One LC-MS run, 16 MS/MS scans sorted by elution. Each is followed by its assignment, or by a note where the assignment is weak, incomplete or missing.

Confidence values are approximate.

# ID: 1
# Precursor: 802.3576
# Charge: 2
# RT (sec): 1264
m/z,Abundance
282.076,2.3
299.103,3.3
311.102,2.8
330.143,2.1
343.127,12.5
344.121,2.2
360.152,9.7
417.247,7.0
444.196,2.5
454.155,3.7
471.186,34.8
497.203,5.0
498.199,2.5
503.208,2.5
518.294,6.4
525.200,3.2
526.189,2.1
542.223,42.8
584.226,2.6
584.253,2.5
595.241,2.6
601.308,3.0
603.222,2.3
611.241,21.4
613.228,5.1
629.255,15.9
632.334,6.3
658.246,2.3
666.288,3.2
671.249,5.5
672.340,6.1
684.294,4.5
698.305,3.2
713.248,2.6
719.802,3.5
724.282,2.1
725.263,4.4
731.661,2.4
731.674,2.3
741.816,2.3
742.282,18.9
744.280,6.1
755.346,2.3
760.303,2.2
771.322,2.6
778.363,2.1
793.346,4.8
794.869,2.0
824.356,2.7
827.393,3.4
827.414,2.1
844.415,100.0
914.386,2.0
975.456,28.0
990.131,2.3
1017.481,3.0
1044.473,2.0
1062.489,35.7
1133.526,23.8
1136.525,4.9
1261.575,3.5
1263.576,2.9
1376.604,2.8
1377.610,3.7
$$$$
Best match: NTDQAT(-18.01)M(+15.99)PDNTAAQK - outside chance, 15%; NT(-18.01)DQATM(+15.99)PDNTAAQK - outside chance, 10%; NTD(-18.01)QATM(+15.99)PDNTAAQK - outside chance, 5%; another sequence or form - favoured, 70%
Peak annotations (top candidate): y4 (417.247) | y5 (518.294) | b6-18 (595.241) | y6 (632.334) | b7-18 (742.282) | b7 (760.303) | prec-18^2+ (793.346) | y8-17 (827.393) | y8 (844.415)

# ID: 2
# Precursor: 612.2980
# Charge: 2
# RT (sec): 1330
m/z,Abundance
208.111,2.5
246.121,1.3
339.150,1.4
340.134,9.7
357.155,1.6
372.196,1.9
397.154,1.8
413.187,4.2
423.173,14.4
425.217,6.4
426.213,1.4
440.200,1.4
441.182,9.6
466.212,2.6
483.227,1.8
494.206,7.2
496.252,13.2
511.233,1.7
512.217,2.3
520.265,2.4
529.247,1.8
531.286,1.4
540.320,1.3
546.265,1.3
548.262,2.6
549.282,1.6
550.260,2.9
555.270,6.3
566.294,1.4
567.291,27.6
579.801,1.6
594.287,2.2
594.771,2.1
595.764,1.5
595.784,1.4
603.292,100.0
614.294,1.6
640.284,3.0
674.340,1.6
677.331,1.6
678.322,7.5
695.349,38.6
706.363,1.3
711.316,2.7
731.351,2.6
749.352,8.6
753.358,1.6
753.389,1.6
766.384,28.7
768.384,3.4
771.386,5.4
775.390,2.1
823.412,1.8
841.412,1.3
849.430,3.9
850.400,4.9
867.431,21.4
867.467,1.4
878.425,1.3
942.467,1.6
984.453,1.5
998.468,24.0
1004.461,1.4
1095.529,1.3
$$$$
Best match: QPMTAQAASYR - secure, 99%
Peak annotations: b2-18 (208.111) | b3-18 (339.150) | b3-17 (340.134) | b3 (357.155) | y3 (425.217) | b4-18 (440.200) | b4-17 (441.182) | y4 (496.252) | b5-18 (511.233) | b5-17 (512.217) | b5 (529.247) | y10^2+ (548.262) | y5-18 (549.282) | y5-17 (550.260) | y5 (567.291) | prec-18^2+ (603.292) | b6-17 (640.284) | y6-18 (677.331) | y6-17 (678.322) | y6 (695.349) | b7-17 (711.316) | y7-17 (749.352) | y7 (766.384) | y8-18 (849.430) | y8-17 (850.400) | y8 (867.431) | y9 (998.468) | y10 (1095.529)

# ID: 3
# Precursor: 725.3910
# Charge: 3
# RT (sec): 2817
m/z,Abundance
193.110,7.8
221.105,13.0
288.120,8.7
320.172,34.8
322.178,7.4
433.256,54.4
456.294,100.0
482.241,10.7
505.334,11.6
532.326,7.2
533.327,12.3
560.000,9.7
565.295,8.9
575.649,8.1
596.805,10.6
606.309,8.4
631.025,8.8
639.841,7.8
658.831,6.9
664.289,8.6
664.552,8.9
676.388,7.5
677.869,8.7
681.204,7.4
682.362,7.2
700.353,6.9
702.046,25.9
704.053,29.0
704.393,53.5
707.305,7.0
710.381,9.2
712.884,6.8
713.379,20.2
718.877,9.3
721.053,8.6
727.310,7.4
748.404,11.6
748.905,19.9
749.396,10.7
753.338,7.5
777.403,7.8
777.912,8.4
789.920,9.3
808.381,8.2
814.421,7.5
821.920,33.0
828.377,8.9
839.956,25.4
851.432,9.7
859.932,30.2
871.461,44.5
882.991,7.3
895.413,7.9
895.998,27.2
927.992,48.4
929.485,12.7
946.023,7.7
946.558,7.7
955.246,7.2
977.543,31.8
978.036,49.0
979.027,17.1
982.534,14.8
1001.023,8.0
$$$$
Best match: unassigned

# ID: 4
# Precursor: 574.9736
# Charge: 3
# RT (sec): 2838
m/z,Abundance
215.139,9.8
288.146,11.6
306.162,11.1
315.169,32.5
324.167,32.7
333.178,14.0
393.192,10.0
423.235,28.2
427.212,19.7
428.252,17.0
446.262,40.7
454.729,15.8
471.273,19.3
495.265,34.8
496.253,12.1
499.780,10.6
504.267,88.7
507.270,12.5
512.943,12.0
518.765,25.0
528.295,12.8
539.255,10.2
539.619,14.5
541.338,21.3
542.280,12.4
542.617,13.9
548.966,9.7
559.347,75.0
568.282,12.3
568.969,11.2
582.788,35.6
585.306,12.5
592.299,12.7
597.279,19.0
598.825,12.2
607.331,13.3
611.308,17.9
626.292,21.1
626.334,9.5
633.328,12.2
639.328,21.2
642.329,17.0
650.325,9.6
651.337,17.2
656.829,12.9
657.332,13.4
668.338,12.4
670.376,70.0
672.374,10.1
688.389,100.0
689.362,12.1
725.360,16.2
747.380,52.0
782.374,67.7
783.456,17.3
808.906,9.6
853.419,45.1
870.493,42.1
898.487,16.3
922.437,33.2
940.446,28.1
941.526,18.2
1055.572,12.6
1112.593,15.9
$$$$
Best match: VSHVSTGGGASLE(-18.01)LLEGK - uncertain, 55%; VSHVSTGGGAS(-18.01)LELLEGK - outside chance, 15%; another sequence or form - outside chance, 30%
Peak annotations (top candidate): b6^2+ (306.162) | y3-18 (315.169) | b3 (324.167) | y3 (333.178) | b4 (423.235) | b10^2+ (427.212) | y4-18 (428.252) | y4 (446.262) | y9^2+ (471.273) | y10^2+ (499.780) | y11^2+ (528.295) | y5-18 (541.338) | y5 (559.347) | prec-18^3+ (568.969) | b13^2+ (582.788) | y13^2+ (607.331) | b6 (611.308) | b14^2+ (639.328) | y14-17^2+ (642.329) | b7-18 (650.325) | b7 (668.338) | y6 (670.376) | b8 (725.360) | b9 (782.374) | y7 (783.456) | b10 (853.419) | y8 (870.493) | b11-18 (922.437) | b11 (940.446) | y9 (941.526) | y11 (1055.572) | y12 (1112.593)

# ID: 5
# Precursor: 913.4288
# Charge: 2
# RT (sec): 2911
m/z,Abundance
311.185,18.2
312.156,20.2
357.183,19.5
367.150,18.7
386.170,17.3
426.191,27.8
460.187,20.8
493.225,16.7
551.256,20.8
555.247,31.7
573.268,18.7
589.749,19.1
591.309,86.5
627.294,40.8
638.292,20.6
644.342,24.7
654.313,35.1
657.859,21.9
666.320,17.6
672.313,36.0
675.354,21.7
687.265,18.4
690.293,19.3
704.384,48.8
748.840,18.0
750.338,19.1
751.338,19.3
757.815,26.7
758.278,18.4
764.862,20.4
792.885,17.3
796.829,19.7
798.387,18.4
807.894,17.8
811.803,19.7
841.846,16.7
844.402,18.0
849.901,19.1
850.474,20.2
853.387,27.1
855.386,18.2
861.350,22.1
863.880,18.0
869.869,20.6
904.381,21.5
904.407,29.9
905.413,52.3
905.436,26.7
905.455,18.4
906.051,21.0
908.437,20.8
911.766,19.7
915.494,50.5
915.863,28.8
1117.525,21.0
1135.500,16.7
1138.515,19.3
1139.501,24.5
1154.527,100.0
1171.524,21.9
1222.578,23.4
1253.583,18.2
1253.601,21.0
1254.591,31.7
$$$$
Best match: ESLNEVGYDDIGGC(+71.04)RK - favoured, 70%; another sequence or form - outside chance, 30%
Peak annotations: b3-18 (312.156) | b4-18 (426.191) | b5-18 (555.247) | y5 (591.309) | y11^2+ (627.294) | b6-18 (654.313) | b6 (672.313) | y6 (704.384) | y13^2+ (748.840) | prec-18^2+ (904.407) | y10 (1154.527) | y11 (1253.601)

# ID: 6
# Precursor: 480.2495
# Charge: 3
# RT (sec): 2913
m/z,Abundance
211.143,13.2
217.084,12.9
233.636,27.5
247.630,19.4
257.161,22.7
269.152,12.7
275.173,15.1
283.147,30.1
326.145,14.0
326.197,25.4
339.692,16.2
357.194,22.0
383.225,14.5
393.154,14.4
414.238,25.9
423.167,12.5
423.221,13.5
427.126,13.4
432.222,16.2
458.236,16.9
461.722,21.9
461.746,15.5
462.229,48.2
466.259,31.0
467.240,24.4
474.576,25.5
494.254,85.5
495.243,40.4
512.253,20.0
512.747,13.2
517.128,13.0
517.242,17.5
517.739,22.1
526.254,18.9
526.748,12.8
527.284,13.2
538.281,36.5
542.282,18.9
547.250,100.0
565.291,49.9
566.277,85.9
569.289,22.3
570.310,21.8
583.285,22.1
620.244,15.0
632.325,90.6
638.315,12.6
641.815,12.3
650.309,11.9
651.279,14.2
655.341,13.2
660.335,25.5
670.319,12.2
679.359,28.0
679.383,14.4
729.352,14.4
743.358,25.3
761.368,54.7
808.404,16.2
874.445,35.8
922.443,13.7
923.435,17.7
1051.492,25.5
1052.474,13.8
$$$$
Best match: unassigned

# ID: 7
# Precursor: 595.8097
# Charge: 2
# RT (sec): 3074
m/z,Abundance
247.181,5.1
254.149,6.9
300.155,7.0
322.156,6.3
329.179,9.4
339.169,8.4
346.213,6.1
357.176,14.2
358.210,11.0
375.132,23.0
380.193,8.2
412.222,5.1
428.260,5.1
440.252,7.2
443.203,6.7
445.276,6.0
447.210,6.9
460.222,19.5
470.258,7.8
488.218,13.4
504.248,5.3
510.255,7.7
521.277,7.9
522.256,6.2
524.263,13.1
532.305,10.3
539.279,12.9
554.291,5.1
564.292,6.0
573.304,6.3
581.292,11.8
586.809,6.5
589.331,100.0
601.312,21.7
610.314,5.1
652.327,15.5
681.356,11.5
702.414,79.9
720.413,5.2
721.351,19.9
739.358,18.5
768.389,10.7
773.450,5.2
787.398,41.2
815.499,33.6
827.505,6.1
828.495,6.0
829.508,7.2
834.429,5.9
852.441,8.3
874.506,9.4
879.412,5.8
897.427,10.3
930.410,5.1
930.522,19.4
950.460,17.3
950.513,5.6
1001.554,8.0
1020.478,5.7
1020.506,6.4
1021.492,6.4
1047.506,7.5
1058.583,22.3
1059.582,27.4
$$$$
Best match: GLGEIS(-18.01)AASEFK - favoured, 80%; GLGE(-18.01)ISAASEFK - outside chance, 10%
Peak annotations (top candidate): internal IS(-18.01)A (254.149) | internal LGE (300.155) | a4 (329.179) | b4-18 (339.169) | b4 (357.176) | b5 (470.258) | y4 (510.255) | b6-18 (521.277) | b6 (539.279) | y5 (581.292) | prec-18^2+ (586.809) | b7 (610.314) | y6 (652.327) | b8 (681.356) | y7 (721.351) | b9 (768.389) | y8 (834.429) | b10-18 (879.412) | b10 (897.427) | y10 (1020.506)

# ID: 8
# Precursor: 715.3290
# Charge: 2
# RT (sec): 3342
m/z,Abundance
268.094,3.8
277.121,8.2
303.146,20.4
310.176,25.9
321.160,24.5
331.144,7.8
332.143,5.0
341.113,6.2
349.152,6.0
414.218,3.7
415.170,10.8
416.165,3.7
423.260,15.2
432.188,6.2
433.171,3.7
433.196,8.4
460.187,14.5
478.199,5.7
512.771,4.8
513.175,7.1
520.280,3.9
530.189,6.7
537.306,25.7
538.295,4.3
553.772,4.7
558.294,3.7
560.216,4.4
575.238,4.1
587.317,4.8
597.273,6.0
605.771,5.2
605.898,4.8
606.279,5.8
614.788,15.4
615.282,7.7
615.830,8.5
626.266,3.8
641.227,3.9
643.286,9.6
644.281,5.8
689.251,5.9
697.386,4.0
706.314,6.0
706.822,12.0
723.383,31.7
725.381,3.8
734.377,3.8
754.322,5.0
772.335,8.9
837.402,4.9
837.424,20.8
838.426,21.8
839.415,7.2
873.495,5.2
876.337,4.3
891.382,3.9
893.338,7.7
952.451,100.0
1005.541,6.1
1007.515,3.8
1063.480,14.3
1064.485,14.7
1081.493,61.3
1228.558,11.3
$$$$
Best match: GGSFEN(+0.98)NWNIYK - probable, 95%
Peak annotations: internal FE (277.121) | y2 (310.176) | b4-18 (331.144) | b4 (349.152) | internal NWN (415.170) | y3 (423.260) | b5-18 (460.187) | b5 (478.199) | y4-17 (520.280) | y4 (537.306) | y9-18^2+ (605.771) | y9-17^2+ (606.279) | y9^2+ (614.788) | b7-18 (689.251) | prec-18^2+ (706.314) | prec-17^2+ (706.822) | y5 (723.383) | y6 (837.424) | y6 13C (838.426) | b8 (893.338) | y7 (952.451) | y8-18 (1063.480) | y8-17 (1064.485) | y8 (1081.493) | y9 (1228.558)

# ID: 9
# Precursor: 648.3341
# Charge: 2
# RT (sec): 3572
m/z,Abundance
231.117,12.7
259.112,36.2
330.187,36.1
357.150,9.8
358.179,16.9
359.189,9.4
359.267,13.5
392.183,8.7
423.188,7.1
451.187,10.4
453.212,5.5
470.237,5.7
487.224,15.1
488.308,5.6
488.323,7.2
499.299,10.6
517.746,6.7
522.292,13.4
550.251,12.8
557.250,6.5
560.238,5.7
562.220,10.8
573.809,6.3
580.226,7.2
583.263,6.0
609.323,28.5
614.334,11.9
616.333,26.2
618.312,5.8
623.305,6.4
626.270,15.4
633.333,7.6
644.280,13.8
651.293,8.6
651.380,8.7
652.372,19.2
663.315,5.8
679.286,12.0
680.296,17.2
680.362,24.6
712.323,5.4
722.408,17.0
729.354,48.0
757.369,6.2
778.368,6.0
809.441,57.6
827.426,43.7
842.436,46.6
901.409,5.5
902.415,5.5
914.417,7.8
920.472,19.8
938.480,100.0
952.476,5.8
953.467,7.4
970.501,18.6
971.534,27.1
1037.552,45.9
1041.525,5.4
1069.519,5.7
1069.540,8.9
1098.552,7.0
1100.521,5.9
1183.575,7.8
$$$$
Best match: (+27.99)-MVVESAYEVIK - probable, 85%; another sequence or form - outside chance, 15%
Peak annotations: a2 (231.117) | b2 (259.112) | a3 (330.187) | b3 (358.179) | y3 (359.267) | internal YEV (392.183) | b4 (487.224) | y4 (488.308) | y5 (651.380) | y6 (722.408) | y7 (809.441) | y8-18 (920.472) | y8 (938.480) | y9 (1037.552)

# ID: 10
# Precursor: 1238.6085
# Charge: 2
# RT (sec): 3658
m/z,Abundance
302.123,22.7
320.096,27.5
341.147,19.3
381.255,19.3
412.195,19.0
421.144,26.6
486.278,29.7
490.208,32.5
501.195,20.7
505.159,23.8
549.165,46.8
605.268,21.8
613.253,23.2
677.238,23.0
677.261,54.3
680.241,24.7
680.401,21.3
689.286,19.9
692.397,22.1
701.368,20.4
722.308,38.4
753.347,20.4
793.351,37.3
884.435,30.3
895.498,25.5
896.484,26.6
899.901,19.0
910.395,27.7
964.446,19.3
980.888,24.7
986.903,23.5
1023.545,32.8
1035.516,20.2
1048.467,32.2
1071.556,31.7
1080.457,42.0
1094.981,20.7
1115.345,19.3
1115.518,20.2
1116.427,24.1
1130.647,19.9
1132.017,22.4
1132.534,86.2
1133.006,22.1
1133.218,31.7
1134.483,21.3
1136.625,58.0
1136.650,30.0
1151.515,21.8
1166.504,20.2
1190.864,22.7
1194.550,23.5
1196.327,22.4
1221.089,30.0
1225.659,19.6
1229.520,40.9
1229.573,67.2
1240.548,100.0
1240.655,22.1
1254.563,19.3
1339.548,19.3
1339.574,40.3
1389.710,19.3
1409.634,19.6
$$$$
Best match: VIPAADLSEQISTAGTEAS(+27.99)GTGNMK - outside chance, 20%; VIPAADLSEQISTAGTEASGTGNMK(+27.99) - outside chance, 10%; VIPAADLSEQISTAGTEASGT(+27.99)GNMK - outside chance, 10%; another sequence or form - uncertain, 60%
Peak annotations (top candidate): b4 (381.255) | b7 (680.401) | y7 (722.308) | y8 (793.351) | b9 (896.484) | y21^2+ (1048.467) | y11 (1080.457) | y23^2+ (1132.534) | y12-17 (1134.483) | y12 (1151.515) | prec-18^2+ (1229.573) | y14 (1339.574)

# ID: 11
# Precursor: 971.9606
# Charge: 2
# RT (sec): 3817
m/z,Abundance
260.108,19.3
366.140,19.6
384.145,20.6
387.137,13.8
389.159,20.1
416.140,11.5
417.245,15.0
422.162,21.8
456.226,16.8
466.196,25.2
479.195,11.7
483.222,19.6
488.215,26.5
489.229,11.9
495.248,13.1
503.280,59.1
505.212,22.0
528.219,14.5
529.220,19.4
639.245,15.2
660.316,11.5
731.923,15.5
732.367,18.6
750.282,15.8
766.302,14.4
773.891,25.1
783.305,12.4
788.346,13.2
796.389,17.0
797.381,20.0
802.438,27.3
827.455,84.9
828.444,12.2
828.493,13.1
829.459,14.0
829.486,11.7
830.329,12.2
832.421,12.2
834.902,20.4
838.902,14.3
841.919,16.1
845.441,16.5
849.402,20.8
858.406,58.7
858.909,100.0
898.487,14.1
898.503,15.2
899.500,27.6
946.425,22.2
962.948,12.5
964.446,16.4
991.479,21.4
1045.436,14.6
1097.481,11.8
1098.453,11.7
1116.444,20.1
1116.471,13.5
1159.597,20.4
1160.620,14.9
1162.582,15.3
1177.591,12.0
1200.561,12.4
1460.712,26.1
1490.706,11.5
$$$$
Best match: DAT(-18.01)NVGDEGGFAPNILENK - outside chance, 25%; D(-18.01)ATNVGDEGGFAPNILENK - outside chance, 15%; another sequence or form - uncertain, 60%
Peak annotations (top candidate): b4-18 (366.140) | b4 (384.145) | b5-17 (466.196) | b5 (483.222) | y4 (503.280) | b8-18 (766.302) | y7 (827.455) | y8 (898.503) | prec-18^2+ (962.948) | b11 (1045.436) | b12-18 (1098.453) | b12 (1116.471) | y11 (1159.597) | y14 (1460.712)

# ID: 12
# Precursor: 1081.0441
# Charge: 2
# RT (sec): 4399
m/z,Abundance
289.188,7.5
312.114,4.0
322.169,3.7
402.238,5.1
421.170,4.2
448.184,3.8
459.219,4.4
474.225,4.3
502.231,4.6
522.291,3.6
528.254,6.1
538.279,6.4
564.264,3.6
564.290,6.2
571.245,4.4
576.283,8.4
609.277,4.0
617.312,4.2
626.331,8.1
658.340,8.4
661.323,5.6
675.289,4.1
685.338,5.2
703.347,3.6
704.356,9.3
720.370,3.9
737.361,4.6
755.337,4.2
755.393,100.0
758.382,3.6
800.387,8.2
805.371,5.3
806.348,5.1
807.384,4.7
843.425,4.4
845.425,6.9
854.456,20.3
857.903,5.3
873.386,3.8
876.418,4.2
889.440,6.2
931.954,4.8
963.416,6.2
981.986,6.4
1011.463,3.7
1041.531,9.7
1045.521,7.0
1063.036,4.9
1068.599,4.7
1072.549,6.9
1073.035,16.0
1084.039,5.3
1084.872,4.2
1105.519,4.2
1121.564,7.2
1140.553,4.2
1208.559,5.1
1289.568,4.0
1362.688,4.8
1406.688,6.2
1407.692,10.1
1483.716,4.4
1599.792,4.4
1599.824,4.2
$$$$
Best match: TVVFDTGSSNLWVPSIHC(+71.04)K - favoured, 70%; another sequence or form - outside chance, 30%
Peak annotations: internal FDTG (421.170) | internal PSIHC(+71.04) (609.277) | y5 (658.340) | b7 (720.370) | y6 (755.393) | y14^2+ (800.387) | b8 (807.384) | y7 (854.456) | y15^2+ (857.903) | b9-18 (876.418) | prec-17^2+ (1072.549) | b11 (1121.564) | b13 (1406.688) | b13 13C (1407.692) | y14 (1599.792)

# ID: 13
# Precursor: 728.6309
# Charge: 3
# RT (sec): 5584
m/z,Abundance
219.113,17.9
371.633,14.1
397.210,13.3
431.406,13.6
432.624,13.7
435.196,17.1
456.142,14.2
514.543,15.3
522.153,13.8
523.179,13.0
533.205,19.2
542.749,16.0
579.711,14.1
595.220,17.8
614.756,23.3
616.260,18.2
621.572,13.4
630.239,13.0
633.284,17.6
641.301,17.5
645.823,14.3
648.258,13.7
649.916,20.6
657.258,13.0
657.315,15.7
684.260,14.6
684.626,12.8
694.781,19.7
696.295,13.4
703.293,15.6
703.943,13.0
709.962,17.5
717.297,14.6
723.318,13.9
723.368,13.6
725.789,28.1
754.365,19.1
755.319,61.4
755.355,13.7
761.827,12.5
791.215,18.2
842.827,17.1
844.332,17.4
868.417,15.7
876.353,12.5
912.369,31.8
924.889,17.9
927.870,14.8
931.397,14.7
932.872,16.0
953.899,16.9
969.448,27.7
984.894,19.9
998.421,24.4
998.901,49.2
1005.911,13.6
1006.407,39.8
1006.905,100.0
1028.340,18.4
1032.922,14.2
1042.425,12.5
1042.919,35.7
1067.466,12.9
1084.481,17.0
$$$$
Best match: TAFDDAIAELDTLNEDSYK with an iron(III) ion in place of three protons (+52.911 Da); the site is not settled - probable, 90%
Peak annotations: y3 (397.210) | b4 (435.196) | y9^2+ (542.749) | y12^2+ (725.789) | y6 (755.319) | y7 (868.417) | y16^2+ (932.872) | y8 (969.448) | y17^2+ (1006.407) | y18-18^2+ (1032.922) | y9-17 (1067.466) | y9 (1084.481)

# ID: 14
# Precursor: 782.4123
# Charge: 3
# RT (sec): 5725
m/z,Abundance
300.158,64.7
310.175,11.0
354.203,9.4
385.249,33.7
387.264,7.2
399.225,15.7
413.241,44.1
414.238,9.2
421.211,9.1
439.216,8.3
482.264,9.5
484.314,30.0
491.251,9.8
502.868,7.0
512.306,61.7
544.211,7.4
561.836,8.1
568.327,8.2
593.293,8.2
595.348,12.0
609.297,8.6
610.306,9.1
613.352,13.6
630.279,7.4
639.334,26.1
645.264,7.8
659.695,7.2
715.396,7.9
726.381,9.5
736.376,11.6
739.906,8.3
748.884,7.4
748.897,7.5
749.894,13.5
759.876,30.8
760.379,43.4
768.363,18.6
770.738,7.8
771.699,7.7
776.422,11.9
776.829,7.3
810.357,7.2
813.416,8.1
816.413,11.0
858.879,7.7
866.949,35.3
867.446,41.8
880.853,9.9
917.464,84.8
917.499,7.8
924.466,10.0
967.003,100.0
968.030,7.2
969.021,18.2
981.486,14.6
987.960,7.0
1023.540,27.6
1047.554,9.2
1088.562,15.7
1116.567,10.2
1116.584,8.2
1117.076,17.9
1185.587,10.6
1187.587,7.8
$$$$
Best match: no reliable match

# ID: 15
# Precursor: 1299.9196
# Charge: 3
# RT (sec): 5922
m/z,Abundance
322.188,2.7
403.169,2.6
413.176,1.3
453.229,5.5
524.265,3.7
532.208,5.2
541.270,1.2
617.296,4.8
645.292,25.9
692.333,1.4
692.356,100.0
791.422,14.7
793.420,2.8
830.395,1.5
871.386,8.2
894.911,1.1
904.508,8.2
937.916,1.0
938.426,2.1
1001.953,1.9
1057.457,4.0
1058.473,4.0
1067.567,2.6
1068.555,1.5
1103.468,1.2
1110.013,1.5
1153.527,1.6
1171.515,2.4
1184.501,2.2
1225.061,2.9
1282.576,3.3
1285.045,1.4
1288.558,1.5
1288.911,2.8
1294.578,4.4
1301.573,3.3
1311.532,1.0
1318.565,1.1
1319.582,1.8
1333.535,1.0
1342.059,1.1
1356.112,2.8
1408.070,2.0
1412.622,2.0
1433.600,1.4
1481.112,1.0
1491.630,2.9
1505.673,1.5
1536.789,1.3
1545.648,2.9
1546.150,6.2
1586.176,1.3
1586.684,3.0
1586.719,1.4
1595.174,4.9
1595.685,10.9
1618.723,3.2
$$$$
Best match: C(+71.04)VEELPEWNFDGSSTLQSEGSNSDM(+15.99)YLVPAAMFR picked at isotope +1 - uncertain, 55%; C(+71.04)VEELPEWNFDGSSTLQSEGSN(+0.98)SDM(+15.99)YLVPAAMFR - outside chance, 25%; another sequence or form - outside chance, 20%
Peak annotations (top candidate): y2 (322.188) | b3 (403.169) | y3 (453.229) | y4 (524.265) | b4 (532.208) | a5 (617.296) | b5 (645.292) | y6 (692.356) | y7 (791.422) | b7 (871.386) | y8 (904.508) | b8 (1057.457) | y9 (1067.567) | b9 (1171.515) | b10 (1318.565) | b11 (1433.600)

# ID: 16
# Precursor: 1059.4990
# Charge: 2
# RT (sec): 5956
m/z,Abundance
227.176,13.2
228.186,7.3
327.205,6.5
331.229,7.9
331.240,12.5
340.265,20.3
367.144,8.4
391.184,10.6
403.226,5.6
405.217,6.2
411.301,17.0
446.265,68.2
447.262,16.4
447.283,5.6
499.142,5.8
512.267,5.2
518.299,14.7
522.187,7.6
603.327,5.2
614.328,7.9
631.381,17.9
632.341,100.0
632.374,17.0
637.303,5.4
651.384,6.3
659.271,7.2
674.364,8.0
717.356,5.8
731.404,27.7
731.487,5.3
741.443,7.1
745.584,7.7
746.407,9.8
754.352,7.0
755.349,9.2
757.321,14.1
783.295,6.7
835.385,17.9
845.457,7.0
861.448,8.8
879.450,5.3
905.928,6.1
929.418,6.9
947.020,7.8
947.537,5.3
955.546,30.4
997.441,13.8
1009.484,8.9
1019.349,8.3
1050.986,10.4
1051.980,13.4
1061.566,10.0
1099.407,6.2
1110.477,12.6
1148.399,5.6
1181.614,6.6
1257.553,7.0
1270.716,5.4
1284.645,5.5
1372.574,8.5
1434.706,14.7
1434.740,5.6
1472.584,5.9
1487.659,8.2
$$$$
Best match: LLLAGYDDFNC(+47.98)NVWDALK - probable, 85%; another sequence or form - outside chance, 15%
Peak annotations: b2 (227.176) | y3 (331.229) | b3 (340.265) | internal LAGY (405.217) | b4 (411.301) | y4 (446.265) | y5-18 (614.328) | b6 (631.381) | y5 (632.341) | y6 (731.404) | b7 (746.407) | y7 (845.457) | b8 (861.448) | prec-17^2+ (1050.986) | y9 (1110.477) | y10 (1257.553) | y11 (1372.574)

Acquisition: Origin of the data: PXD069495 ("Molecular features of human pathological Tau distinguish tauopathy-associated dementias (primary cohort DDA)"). Sample source (organism): Homo sapiens. Recorded for this sample: material: cerebral cortex; clinical group: chronic traumatic encephalopathy; extract: sarkosyl-insoluble fraction. The proteins had been digested by trypsin. Recorded on timsTOF Pro.